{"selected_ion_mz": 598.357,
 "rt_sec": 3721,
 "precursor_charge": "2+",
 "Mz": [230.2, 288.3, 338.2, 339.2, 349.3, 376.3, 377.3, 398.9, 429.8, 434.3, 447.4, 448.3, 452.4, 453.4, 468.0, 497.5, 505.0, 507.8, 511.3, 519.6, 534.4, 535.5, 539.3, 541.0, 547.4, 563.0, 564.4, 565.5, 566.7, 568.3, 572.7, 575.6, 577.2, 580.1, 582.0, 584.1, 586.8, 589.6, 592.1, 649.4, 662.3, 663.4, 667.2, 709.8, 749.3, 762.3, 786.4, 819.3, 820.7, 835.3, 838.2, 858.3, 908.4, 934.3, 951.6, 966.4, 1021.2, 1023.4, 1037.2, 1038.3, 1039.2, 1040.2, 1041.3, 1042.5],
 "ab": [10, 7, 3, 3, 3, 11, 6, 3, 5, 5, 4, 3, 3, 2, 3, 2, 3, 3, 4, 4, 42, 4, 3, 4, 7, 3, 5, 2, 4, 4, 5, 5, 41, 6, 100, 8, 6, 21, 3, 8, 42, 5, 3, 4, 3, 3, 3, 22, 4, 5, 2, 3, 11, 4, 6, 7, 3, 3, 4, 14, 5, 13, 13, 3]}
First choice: (+229.16)-FGLDSAK(+229.16)
Reliability: 99%
Close rivals: nothing close
Formula: C49[13C]8H92N10[15N]2O15; Calculated mass: 1194.7014 Da; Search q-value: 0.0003; Protein: N-acetylated-alpha-linked acidic dipeptidase 2 (NAALAD2, Q9Y3Q0); Protein positions: 93-99; Taxon: Homo sapiens; Measured neutral mass: 1194.699 Da; Residues the ladder does not order: none
Assigned peaks: y1 376.3, y2 447.4, y3 534.4, y4 649.4, b1 377.3, b2 434.3, b3 547.4, b4 662.3, a1 349.3, precursor-H2O 2+ 589.6, y3 M+1 535.5, b4 M+1 663.4

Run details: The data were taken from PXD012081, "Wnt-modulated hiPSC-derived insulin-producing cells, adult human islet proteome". In terms of species, the sample is from Homo sapiens. Sample conditions: run type: fraction series; material: hiPSC-derived pancreatic endocrine cells and adult pancreatic islets (mixed in TMT pool); extract: basic pH reversed-phase peptide fraction. Digest: trypsin. Spectra were acquired by CID fragmentation; the instrument was Orbitrap Fusion. Fragment tolerance: 0.5 m/z.